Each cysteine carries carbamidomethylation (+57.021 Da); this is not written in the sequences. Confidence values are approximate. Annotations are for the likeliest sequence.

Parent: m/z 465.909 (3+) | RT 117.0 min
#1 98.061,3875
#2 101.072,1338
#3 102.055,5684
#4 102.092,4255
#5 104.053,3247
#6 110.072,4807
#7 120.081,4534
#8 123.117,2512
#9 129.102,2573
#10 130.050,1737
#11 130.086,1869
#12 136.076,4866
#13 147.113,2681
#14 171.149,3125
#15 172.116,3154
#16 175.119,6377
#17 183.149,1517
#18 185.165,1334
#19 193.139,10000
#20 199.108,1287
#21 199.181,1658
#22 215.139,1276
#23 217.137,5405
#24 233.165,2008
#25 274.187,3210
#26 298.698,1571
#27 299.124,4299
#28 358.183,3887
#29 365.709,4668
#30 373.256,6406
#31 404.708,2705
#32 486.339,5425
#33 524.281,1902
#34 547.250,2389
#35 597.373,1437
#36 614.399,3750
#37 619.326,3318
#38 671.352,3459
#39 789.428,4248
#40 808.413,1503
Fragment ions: 102.055 -> imm. E | 104.053 -> imm. M | 110.072 -> imm. H | 120.081 -> imm. F | 175.119 -> y1+ | 217.137 -> a2+ | 404.708 -> y6++ | 524.281 -> y4+ | 671.352 -> y5+ | 808.413 -> y6+
Interpretation: MIETLHFFTTR, 90%
Mods: none; Formula: C64H98N16O17S; Calculated mass: 1394.7017 Da; Explained intensity: 29%; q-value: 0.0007; Measured neutral mass: 1394.705 Da; Order not fixed by the main ion series: M1-L5, F8-T10

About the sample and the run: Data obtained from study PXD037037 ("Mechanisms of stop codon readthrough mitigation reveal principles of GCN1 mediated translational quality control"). Species listed for the study: Caenorhabditis elegans and Homo sapiens. Cleaved with trypsin. Run on Q Exactive HF, fragmented with HCD.